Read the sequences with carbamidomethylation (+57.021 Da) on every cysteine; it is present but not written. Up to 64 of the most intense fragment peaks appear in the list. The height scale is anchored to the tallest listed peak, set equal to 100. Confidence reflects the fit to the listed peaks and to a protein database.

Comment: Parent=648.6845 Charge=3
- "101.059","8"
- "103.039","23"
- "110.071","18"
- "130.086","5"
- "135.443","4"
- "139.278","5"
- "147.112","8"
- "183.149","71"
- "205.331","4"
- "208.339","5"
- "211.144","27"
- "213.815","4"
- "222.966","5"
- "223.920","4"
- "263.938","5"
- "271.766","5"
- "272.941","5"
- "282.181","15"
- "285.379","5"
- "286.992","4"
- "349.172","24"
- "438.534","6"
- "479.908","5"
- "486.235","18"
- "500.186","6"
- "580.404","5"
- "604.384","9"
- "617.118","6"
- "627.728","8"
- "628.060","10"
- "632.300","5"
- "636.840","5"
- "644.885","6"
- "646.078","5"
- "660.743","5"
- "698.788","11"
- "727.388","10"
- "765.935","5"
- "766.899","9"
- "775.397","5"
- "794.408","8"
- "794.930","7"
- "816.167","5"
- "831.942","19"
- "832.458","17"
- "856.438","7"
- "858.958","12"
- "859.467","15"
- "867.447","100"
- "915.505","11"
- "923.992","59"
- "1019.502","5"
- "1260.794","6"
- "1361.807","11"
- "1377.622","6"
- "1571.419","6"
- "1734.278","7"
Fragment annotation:
mz,ion
867.45,y14++
183.15,a2
923.99,y15++
211.14,b2
349.17,y3
831.94,y13++
110.07,H immonium
486.24,y4
282.18,b3
727.39,y6
147.11,y1
775.40,y12++
130.09,y1-NH3
Best match: PLALQRVFYELQHSDK
Certainty: confident
Runners-up: -
Mods: none | Monoisotopic mass: 1943.0265 Da | Explained intensity: 55% | Organism: Homo sapiens

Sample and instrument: The sample was taken from Homo sapiens. Fragmentation = HCD.